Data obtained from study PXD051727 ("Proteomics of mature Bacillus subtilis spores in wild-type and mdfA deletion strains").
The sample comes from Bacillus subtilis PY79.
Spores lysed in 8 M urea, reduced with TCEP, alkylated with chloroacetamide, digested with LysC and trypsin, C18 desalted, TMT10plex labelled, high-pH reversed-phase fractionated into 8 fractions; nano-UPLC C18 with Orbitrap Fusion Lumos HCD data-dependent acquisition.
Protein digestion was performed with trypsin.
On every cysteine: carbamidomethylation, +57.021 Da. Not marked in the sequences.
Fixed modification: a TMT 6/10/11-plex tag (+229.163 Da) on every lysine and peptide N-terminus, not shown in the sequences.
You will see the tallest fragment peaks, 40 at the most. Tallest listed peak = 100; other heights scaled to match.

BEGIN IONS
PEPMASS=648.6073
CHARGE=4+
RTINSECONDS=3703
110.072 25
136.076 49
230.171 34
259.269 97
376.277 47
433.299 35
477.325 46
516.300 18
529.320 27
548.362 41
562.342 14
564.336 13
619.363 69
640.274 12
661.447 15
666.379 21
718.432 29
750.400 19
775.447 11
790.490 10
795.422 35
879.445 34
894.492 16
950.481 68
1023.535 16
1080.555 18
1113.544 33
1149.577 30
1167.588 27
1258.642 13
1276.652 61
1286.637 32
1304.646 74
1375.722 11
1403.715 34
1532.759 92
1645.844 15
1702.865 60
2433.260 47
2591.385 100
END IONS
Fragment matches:
ion	m/z
imm(H)	110.07
tag ion	230.17
y1	376.28
y2	477.33
b3	529.32
y3	548.36
y4	661.45
b4	666.38
y5	790.49
b5	795.42
b6	894.49
b7	1023.54
b8	1080.56
b9-H2O	1149.58
b9	1167.59
a10	1276.65
b10-H2O	1286.64
b10	1304.65
a11	1375.72
b11	1403.72
b12	1532.76
b13	1645.84
b14	1702.87
Best candidate: AIDHEVEGSHVEIGVELATK (high, 99%)
Elemental formula: C108[13C]8H189N27[15N]2O37 | Monoisotopic mass: 2590.4008 Da | Precursor mass error: -0.3 ppm | Cleavages seen: 17 of 19 | Protein: Ribonuclease Y (rny, O31774) | Position in protein: 373-392 | Organism: Bacillus subtilis | Residues whose order the peaks leave open: A1-D3